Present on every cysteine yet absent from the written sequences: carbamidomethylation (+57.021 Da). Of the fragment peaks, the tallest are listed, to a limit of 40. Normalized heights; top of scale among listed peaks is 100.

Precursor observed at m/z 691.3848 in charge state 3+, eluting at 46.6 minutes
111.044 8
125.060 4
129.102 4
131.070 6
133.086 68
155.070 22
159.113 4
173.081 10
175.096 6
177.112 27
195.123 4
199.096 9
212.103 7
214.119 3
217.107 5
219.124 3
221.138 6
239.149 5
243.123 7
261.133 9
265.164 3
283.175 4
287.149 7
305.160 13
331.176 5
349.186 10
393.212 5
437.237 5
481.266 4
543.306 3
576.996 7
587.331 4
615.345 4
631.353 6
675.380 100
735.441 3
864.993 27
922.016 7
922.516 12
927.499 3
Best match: (carb)-SVNPYLQGQRLDNVVAKK (0.40); else none of these (0.60)
Neutral mass: 2071.133 Da
Annotated peaks: y1-H2O+ at 129.102, b2-H2O+ at 212.103, y15+++ at 576.996, y15++ at 864.993, y16++ at 922.016, y16++ iso1 at 922.516

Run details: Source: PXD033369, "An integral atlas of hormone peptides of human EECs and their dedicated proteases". Sample source (organism): Homo sapiens. Conditions of this sample: genotype: CPE knockout. Digested with trypsin. MS used: Orbitrap Exploris 480.